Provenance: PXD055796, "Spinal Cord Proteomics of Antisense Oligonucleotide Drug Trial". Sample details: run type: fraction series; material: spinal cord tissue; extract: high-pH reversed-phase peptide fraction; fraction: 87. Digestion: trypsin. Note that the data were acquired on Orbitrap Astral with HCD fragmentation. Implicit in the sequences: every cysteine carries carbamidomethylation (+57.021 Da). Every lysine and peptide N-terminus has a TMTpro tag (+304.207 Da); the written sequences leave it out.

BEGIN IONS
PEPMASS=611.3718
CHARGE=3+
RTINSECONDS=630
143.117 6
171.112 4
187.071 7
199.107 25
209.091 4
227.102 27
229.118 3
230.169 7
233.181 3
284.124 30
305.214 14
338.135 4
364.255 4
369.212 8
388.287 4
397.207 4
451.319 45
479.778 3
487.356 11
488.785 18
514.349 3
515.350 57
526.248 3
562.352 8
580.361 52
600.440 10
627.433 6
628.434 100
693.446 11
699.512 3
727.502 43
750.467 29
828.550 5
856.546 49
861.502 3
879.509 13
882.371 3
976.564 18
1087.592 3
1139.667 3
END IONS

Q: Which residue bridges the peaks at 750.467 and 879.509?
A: A gap of 129.042 fits glutamate (E), residue mass 129.043.

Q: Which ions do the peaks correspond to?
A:
| m/z | ion |
|---|---|
| 143.117 | internal GL-CO |
| 171.112 | internal GL |
| 187.071 | internal EG |
| 199.107 | internal EP-CO |
| 209.091 | internal EP-H2O |
| 227.102 | internal EP |
| 229.118 | internal VE |
| 284.124 | internal PEG |
| 305.214 | tag ion |
| 397.207 | internal PEGL |
| 451.319 | y1 |
| 479.778 | y6-H2O++ |
| 487.356 | a2 |
| 488.785 | y6++ |
| 515.350 | b2 |
| 526.248 | internal PEGLE |
| 562.352 | y2-H2O |
| 580.361 | y2 |
| 600.440 | a3 |
| 628.434 | b3 |
| 693.446 | y3 |
| 699.512 | a4 |
| 727.502 | b4 |
| 750.467 | y4 |
| 828.550 | a5 |
| 856.546 | b5 |
| 861.502 | y5-H2O |
| 879.509 | y5 |
| 976.564 | y6 |
| 1087.592 | y7-H2O |
| 1139.667 | b8 |

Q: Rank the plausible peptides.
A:
#1 PLLVEPEGLEK [confident, 99%]

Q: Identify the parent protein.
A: Alpha-2-macroglobulin (A2M, P01023), residues 902 to 912 (other genes whose proteins hold it: 1).

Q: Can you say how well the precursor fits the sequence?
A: The calculated value is m/z 611.3723, and the resulting error is -0.9 ppm.

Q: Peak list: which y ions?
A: y1, y2, y3, y4, y5 and y6.